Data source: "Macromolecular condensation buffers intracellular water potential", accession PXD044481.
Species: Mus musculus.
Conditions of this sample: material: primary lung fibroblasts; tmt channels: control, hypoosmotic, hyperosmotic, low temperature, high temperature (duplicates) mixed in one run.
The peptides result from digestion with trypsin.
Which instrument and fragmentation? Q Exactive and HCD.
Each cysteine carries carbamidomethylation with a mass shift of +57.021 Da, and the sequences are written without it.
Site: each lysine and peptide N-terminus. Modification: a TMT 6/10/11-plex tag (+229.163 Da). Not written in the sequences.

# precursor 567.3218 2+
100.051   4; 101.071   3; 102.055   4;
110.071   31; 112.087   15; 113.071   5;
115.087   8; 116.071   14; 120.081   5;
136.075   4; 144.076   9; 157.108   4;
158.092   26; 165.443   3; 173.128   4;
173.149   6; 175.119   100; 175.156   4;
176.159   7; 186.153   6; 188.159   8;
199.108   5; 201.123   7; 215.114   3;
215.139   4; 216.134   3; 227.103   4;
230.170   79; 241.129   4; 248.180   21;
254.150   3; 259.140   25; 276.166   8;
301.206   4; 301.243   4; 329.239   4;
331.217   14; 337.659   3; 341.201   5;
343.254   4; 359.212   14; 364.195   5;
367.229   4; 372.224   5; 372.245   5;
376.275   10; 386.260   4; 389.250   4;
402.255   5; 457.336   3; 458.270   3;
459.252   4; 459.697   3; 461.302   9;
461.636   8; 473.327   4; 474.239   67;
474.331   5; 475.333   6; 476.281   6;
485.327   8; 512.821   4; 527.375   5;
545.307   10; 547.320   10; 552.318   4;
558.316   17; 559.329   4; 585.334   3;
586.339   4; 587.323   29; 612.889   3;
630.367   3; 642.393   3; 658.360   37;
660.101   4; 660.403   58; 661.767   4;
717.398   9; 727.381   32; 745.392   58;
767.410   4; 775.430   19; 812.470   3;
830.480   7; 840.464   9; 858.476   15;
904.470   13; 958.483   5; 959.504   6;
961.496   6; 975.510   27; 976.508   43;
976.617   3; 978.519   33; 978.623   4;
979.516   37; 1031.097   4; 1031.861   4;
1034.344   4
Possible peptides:
  EDIASLTR: 0.99
Modified residues: only the fixed ones; Chemical formula: C45[13C]4H85N12[15N]O17; Precursor mass error: -0.0 ppm; Explained intensity: 58%; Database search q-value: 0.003; Measured neutral mass: 1132.629 Da
Fragment matches: 175.119 [y1], 230.170 [tag ion], 474.239 [b2], 660.403 [y6], 745.392 [b5], 658.360 [b4], 727.381 [b5-H2O], 587.323 [b3], 158.092 [y1-NH3], 259.140 [y2-NH3], 775.430 [y7], 558.316 [precursor-H2O^2], 112.087 [Imm-R-NH3], 858.476 [b6], 359.212 [b1], 331.217 [a1], 547.320 [y5], 840.464 [b6-H2O], 717.398 [a5], 276.166 [y2], 830.480 [a6], 201.123 [SL internal], 476.281 [y4], 372.224 [y3-NH3], 215.139 [LT internal], 173.128 [SL-CO internal], 157.108 [y1-H2O], 102.055 [Imm-E], 559.329 [a3], 389.250 [y3], 459.252 [y4-NH3], 642.393 [y6-H2O], 458.270 [y4-H2O], 630.367 [a4]